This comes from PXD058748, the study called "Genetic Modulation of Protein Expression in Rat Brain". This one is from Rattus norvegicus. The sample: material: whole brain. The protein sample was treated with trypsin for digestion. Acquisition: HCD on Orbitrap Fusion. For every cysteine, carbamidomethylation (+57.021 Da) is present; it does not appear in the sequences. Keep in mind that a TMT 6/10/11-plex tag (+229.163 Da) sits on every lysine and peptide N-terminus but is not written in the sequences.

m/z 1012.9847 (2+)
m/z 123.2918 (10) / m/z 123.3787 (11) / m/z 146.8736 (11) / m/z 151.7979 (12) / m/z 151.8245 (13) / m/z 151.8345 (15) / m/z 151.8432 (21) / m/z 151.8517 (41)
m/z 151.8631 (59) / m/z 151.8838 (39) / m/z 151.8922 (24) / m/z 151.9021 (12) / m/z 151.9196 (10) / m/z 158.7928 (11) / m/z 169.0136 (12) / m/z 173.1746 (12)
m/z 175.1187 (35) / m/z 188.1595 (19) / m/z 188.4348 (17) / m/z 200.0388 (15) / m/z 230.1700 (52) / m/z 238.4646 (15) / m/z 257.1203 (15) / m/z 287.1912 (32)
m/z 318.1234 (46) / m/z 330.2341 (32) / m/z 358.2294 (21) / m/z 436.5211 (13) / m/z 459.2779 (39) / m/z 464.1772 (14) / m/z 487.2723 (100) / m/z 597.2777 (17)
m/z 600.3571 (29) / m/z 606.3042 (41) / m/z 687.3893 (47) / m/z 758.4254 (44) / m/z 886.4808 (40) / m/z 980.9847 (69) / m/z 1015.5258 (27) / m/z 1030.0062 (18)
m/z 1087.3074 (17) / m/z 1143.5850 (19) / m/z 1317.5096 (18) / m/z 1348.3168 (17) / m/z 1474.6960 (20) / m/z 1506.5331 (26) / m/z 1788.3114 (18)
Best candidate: GAELSAQEQM[Oxidation]EGTLCR
Estimated probability: 0.99
PTMs: oxidation on M10; Molecular formula: C78[13C]4H138N23[15N]O31S2; Calculated mass: 2023.9506 Da; Precursor mass error: +2.1 ppm; Bond coverage: 11 of 15; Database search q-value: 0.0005; Protein: Spectrin beta chain, non-erythrocytic 2 (Sptbn2, Q9QWN8); Protein positions: 2212-2227
Peak labels:
y1	175.1187
whole tag	230.1700
b1	287.1912
y2-NH3	318.1234
a2	330.2341
b2	358.2294
a3	459.2779
b3	487.2723
b4	600.3571
y5	606.3042
b5	687.3893
b6	758.4254
b7	886.4808
prec-CH4SO++	980.9847
b8	1015.5258
b9	1143.5850
y13-CH4SO	1474.6960